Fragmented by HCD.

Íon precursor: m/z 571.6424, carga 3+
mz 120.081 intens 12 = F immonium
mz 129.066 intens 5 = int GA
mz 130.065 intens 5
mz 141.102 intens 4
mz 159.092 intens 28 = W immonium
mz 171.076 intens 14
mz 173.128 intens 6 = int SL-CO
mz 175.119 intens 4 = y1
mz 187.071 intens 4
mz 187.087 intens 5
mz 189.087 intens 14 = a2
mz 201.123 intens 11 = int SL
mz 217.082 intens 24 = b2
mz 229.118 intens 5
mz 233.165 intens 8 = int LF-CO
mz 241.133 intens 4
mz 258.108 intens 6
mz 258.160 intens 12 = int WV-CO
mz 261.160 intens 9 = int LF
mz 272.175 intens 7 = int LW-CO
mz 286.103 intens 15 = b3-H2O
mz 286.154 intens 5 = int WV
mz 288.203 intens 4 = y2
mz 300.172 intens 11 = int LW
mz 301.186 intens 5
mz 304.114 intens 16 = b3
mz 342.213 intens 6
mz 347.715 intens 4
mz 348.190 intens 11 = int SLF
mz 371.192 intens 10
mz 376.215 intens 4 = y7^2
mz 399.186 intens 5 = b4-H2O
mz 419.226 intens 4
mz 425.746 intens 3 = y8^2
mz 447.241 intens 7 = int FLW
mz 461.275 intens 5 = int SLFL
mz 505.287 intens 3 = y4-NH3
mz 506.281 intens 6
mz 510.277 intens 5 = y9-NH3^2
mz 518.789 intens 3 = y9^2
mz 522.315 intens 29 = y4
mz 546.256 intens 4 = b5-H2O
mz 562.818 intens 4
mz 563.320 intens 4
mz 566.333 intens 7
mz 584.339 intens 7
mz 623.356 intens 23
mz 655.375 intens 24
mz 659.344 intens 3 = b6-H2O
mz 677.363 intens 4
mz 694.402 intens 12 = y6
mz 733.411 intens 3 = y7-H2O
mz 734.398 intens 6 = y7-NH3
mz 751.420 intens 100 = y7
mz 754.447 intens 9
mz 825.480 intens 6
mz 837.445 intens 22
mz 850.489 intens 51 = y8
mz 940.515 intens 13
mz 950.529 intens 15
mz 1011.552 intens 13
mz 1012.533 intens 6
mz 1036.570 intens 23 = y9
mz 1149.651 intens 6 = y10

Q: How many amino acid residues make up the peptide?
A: 15 residues.

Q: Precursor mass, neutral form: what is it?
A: First m/z − 1.00728, then × 3: 1711.905 Da.

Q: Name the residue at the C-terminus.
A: Arginine, i.e. R.

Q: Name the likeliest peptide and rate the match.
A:
#1 TDSLFLWVGATPHLR [0.99]

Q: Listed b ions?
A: b2 and b3.

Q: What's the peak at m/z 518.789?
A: The peak at m/z 518.789 is assigned to y9^2, which represents the last 9 residues (WVGATPHLR), charge 2+.